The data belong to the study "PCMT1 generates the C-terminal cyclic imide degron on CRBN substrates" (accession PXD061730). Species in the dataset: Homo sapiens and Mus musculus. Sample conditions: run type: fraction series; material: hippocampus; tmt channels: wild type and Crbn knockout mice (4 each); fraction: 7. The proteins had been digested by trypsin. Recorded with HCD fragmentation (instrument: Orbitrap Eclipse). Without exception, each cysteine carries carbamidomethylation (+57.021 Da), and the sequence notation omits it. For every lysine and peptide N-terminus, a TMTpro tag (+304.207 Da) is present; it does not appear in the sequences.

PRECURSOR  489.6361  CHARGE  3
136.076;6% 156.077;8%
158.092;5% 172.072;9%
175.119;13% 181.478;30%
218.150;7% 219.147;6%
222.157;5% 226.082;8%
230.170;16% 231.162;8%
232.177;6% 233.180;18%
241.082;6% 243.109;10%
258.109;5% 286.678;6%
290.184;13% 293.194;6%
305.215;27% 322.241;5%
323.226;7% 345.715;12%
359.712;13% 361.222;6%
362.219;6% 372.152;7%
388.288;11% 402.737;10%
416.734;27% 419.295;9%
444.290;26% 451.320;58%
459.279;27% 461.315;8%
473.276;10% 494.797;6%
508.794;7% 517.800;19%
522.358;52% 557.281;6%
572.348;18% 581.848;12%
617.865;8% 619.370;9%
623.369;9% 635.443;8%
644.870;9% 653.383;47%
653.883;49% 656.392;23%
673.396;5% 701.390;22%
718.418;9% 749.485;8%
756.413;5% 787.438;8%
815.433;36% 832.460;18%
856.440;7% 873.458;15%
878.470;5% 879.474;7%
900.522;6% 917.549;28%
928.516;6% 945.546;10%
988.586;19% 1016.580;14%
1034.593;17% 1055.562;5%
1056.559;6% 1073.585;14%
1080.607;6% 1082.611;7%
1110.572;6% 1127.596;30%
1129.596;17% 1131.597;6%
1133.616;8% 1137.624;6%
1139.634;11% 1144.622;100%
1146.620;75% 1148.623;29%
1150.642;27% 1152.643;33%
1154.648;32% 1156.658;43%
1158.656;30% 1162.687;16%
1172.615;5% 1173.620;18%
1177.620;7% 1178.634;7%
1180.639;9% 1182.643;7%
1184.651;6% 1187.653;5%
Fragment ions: 451.320 y1+, 522.358 y2+, 635.443 y3+, 749.485 y4+, 461.315 b1+, 231.162 b1++, 718.418 b3+, 359.712 b3++, 832.460 b4+, 416.734 b4++, 945.546 b5+, 473.276 b5++, 1016.580 b6+, 508.794 b6++, 494.797 y6-H2O++, 572.348 b2-NH3+, 286.678 b2-NH3++, 701.390 b3-NH3+, 815.433 b4-NH3+, 928.516 b5-NH3+, 917.549 a5+, 988.586 a6+, 372.152 internal QEN, 305.215 whole tag
Top hit: RQENIAK
Confidence: 0.99
Modified residues: only the fixed ones
Chemical formula: C51[13C]14H113N15[15N]4O18
Calculated mass: 1465.8862 Da
Precursor mass error: +0.2 ppm
Matched intensity: 27%
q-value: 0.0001
Measured neutral mass: 1465.886 Da